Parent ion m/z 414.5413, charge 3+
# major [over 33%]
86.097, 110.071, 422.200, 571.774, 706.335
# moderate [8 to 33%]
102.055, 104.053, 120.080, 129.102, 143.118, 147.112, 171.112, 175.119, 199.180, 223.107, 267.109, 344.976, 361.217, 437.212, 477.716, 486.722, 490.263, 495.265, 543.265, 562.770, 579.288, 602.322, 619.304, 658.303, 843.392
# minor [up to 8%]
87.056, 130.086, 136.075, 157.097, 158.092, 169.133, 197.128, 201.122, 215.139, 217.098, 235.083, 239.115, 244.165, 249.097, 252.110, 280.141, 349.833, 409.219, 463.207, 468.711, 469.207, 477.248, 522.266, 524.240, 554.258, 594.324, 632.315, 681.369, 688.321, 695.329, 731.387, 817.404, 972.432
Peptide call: VGLEHSEESVR
Confidence in the match: 99%
Other contenders: none close
Mods: none
Error: -2.2 ppm
Intensity explained: 70%
Protein match: FYVE-type domain-containing protein (NEZAVI_LOCUS14434, A0A9P0HQP1)
Protein positions: 467-477
Species: Nezara viridula
Neutral mass: 1240.602 Da
Marked peaks:
175.119  y1
361.217  y3
490.263  y4
619.304  y5
706.335  y6
843.392  y7
422.200  y7++
972.432  y8
486.722  y8++
543.265  y9++
571.774  y10++
157.097  b2
158.092  y1-NH3
688.321  y6-H2O
477.716  y8-H2O++
562.770  y10-H2O++
129.102  a2
143.118  int. GL-CO
171.112  int. GL
239.115  int. EH-CO
249.097  int. EH-H2O
267.109  int. EH
437.212  int. GLEH
86.097  immonium L/I
102.055  immonium E
110.071  immonium H

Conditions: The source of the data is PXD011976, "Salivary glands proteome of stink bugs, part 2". The sample under study is from Nezara viridula. The digestion used trypsin. Tandem mass spectra were obtained on Q Exactive Plus.